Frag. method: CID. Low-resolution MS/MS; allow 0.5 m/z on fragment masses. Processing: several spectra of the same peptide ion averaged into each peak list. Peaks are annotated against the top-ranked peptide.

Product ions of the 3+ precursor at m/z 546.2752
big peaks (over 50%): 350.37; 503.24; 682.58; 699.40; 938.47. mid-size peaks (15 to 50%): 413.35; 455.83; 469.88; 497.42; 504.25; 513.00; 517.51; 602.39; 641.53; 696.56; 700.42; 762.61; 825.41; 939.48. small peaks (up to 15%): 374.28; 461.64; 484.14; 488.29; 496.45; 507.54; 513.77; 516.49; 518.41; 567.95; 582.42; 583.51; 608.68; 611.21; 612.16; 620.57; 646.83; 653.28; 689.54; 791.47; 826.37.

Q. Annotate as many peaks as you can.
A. y3 374.28, y4 503.24, y5 602.39, y6 699.40, y6^2 350.37, y10^2 582.42, y11^2 646.83, y12^2 682.58, y13^2 762.61, b5 611.21, b7 825.41, b7^2 413.35, b8 938.47, b8^2 469.88, b10^2 567.95, y4 iso1 504.25, y6 iso1 700.42, b7 iso1 826.37, b8 iso1 939.48

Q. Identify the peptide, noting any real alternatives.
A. IC[Carbamidomethyl]AEHVDIPVEAQR, probability 0.99

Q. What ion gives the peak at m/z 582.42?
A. That's y10^2 at m/z 582.42, in other words the last 10 residues (HVDIPVEAQR), charge 2+.